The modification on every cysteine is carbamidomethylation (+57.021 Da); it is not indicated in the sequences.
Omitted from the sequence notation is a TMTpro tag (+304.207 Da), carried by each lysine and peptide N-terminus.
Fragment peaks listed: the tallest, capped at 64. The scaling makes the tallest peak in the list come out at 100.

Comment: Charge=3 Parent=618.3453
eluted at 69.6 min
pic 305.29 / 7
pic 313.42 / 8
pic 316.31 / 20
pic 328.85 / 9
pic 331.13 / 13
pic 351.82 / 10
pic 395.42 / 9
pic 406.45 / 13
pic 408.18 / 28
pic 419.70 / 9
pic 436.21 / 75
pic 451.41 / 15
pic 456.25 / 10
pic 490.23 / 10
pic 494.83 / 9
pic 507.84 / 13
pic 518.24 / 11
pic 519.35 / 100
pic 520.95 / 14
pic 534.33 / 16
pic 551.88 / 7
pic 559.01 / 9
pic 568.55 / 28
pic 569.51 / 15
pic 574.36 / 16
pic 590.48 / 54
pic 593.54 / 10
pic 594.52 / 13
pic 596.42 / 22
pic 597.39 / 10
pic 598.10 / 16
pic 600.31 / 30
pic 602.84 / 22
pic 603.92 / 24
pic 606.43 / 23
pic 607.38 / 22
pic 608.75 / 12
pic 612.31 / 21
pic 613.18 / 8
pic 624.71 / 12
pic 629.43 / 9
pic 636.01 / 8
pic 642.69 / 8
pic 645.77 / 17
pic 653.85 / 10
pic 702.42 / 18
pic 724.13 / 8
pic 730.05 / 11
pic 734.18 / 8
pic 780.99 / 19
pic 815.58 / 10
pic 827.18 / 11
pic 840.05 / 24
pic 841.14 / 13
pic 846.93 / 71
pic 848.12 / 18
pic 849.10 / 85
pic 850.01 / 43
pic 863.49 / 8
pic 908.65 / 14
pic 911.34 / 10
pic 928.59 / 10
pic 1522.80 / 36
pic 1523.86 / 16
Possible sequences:
1. TQPALLSTFSGDRR [99%]
Modifications: only the fixed ones
Elemental formula: C74[13C]7H134N22[15N]2O25
Theoretical neutral mass: 1852.0128 Da
Organism: Mus musculus
Neutral mass: 1852.014 Da
Stretches of unproven order: P3-A4, S10-D12
Ions assigned: y_2-H2O = 313.42, y_2 = 331.13, b_1 = 406.45, y_7^2 = 419.70, y_9^2 = 519.35, b_2 = 534.33, b_8^2 = 559.01, y_5 = 590.48, b_4 = 702.42, b_5 = 815.58, b_13^2 = 840.05, b_6 = 928.59, b_12 = 1522.80, b_12+i = 1523.86

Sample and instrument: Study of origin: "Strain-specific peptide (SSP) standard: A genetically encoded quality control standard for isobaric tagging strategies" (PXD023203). Species sampled: Mus musculus. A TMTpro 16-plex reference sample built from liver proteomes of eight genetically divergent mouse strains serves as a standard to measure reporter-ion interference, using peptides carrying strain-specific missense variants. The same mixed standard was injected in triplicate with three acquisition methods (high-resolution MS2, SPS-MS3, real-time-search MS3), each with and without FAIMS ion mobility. Sample details: material: liver; mixed channels: liver from 8 mouse strains (129S1/SvImJ, A/J, C57BL/6J, CAST/EiJ, NOD/ShiLtJ, NZO/HlLtJ, PWK/PhJ, WSB/EiJ). Digestion of the proteins employed trypsin. Setup: Orbitrap Eclipse, CID. Low-resolution MS/MS; allow 0.5 m/z on fragment masses.